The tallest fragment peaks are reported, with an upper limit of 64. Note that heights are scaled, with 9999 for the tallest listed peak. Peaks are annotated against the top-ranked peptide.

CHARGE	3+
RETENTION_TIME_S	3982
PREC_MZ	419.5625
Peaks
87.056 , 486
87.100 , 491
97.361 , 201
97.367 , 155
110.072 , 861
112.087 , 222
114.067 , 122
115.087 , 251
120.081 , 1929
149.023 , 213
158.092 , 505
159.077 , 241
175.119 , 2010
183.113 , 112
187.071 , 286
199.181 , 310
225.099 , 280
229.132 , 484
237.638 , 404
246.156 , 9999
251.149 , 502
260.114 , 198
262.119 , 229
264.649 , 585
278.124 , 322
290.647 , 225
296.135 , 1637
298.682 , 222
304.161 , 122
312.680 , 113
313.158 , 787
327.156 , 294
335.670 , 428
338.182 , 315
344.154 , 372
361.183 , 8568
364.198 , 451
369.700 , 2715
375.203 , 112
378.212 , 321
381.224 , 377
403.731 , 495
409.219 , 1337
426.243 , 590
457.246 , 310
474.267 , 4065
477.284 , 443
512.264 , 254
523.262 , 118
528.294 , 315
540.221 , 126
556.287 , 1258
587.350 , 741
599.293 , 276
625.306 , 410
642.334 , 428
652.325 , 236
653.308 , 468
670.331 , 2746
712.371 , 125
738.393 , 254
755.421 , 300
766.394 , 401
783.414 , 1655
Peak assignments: 87.06 = immonium N, 110.07 = immonium H, 112.09 = immonium R-17, 120.08 = immonium F, 158.09 = y1-17, 159.08 = b2, 175.12 = y1, 187.07 = internal DA, 225.10 = internal SH, 229.13 = y2-17, 237.64 = y4(2+), 246.16 = y2, 251.15 = internal HL, 262.12 = internal FN, 278.12 = b3-18, 296.14 = b3, 327.16 = b6-17(2+), 335.67 = b6(2+), 338.18 = internal SHL, 344.15 = y3-17, 361.18 = y3, 375.20 = internal LFN, 381.22 = a4, 409.22 = b4, 474.27 = y4, 512.26 = internal HLFN, 528.29 = a5, 556.29 = b5, 587.35 = y5, 642.33 = a6, 652.33 = b6-18, 653.31 = b6-17, 670.33 = b6, 755.42 = a7, 766.39 = b7-17, 783.41 = b7
Candidates, best first:
#1 ASHLFNLLDAR, firm, 99%
Modifications: none; Molecular formula: C56H89N17O16; Theoretical neutral mass: 1255.6673 Da; Share of listed intensity explained: 81%; Backbone bonds with an ion: 9 of 10; Source protein: Glycine--tRNA ligase alpha subunit (glyQ, A1AZF6); Protein's organism: Paracoccus denitrificans; Precursor neutral mass: 1255.666 Da; Order not fixed by the main ion series: A1-S2

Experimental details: Species of origin: Paracoccus denitrificans SD1. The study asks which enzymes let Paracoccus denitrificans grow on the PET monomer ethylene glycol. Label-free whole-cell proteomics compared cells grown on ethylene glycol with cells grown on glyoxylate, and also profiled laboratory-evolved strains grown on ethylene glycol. Experimental condition: material: cells. The proteins underwent trypsin digestion. The instrument was Orbitrap Exploris 480, and the fragmentation method was HCD.